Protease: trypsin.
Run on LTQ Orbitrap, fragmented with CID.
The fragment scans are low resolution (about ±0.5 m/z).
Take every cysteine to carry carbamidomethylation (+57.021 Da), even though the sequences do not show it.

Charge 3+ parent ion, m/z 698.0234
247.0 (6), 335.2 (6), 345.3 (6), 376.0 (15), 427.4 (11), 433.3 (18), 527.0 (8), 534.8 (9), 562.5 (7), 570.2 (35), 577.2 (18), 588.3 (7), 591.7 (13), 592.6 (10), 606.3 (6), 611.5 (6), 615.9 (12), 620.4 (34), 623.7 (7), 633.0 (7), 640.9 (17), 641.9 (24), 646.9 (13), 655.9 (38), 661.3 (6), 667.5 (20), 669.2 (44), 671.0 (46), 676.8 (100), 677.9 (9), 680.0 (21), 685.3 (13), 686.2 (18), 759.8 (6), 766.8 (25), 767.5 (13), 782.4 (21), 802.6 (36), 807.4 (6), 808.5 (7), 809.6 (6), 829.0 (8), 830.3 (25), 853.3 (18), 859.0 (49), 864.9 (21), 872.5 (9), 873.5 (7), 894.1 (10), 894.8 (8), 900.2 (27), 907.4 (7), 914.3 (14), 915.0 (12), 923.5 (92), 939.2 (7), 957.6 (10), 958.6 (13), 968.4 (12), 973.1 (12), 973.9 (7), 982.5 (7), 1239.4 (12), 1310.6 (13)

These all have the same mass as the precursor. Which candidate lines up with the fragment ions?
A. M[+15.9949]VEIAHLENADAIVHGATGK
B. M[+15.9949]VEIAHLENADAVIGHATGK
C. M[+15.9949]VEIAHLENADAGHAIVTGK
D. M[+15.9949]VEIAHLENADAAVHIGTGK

Candidate A. Tally of matched b and y ions: 26 for A, 22 for B, 22 for C and 22 for D.

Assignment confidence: 0.99
Fragment ions: 247.0 -> b2, 335.2 -> y7++, 376.0 -> b3 or y4, 427.4 -> y9++, 433.3 -> y5, 570.2 -> y6, 577.2 -> y12++, 615.9 -> y18+++, 620.4 -> b11++, 641.9 -> y13++, 646.9 -> b12-H2O++, 655.9 -> b12++, 669.2 -> y7, 766.8 -> y15++, 782.4 -> y8, 802.6 -> y16++, 830.3 -> b15++, 853.3 -> y9, 859.0 -> y17++ or b16++, 894.8 -> b17++, 914.3 -> y18-H2O++, 923.5 -> y18++, 968.4 -> y10, 973.1 -> y19++, 1239.4 -> b11, 1310.6 -> b12